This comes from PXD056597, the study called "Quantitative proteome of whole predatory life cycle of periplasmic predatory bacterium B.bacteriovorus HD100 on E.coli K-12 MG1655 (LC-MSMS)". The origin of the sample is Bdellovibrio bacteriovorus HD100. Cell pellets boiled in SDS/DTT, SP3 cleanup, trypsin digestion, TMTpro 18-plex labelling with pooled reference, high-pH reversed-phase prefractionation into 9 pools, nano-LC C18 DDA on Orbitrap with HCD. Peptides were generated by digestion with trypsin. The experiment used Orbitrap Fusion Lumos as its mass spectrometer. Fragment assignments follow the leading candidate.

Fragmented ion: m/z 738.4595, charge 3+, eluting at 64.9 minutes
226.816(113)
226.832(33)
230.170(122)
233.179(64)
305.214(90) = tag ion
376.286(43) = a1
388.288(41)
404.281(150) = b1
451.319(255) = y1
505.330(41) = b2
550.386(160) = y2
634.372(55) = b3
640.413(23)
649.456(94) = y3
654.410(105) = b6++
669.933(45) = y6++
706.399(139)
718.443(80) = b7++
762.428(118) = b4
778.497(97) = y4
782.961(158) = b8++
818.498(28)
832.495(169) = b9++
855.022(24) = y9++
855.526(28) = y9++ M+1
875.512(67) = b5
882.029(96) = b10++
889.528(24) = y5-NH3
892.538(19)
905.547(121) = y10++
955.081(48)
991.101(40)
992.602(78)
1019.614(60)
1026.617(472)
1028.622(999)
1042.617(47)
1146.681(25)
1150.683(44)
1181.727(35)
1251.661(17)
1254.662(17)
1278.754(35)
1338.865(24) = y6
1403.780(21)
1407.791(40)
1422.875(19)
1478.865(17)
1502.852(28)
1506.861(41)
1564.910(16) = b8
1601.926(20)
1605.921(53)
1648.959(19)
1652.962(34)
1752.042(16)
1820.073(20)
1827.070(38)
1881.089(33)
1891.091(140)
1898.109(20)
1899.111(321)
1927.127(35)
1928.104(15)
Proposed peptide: (+304.21)-VTEQLK(+304.21)QEVVK(+304.21) - 0.99
Elemental formula: C81[13C]21H176N18[15N]6O28
Mass error: -2.1 ppm
Backbone bonds with an ion: 10 of 10
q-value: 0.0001
Protein: Hypothetical abductin-like protein (Bd2372, Q6MKL6)
Location: 127-137
Precursor neutral mass: 2212.357 Da
Order not shown by the fragments: none